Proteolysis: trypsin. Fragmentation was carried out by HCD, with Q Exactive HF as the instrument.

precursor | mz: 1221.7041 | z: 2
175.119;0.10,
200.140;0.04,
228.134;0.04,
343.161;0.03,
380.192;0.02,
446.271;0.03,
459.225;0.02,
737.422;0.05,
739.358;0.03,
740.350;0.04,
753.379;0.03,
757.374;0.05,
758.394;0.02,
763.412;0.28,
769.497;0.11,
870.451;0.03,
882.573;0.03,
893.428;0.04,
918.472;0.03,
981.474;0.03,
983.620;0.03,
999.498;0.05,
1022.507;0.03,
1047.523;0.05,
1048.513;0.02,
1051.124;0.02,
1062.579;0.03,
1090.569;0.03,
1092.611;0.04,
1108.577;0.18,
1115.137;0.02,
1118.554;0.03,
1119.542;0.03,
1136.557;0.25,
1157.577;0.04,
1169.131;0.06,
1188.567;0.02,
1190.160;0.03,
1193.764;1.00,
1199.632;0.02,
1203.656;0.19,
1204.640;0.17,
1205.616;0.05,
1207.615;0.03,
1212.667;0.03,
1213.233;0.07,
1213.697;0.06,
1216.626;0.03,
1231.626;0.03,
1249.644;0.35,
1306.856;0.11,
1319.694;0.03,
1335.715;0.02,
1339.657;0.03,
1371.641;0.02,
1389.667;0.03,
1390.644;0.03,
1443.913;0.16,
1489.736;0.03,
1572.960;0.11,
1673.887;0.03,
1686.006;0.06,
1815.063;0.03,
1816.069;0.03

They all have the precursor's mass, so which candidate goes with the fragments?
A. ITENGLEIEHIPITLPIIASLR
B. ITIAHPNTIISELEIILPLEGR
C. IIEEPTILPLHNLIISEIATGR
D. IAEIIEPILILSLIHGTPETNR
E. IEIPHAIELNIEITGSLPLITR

A - ITENGLEIEHIPITLPIIASLR. A count of matched b and y ions gives 17 for A, 1 for B, 1 for C, 1 for D and 1 for E.

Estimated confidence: 0.99
Peak assignments:
y1	175.119
y4	446.271
y7	769.497
y8	882.573
y9	983.620
y11	1193.764
y12	1306.856
y13	1443.913
y14	1572.960
y15	1686.006
y16	1815.063
b7	757.374
b8	870.451
b9	999.498
b10	1136.557
b11	1249.644
b15	1673.887
b7-H2O	739.358
b7-NH3	740.350
b9-H2O	981.474
b10-H2O	1118.554
b10-NH3	1119.542
b11-H2O	1231.626
int(IEH)	380.192
y16 13C	1816.069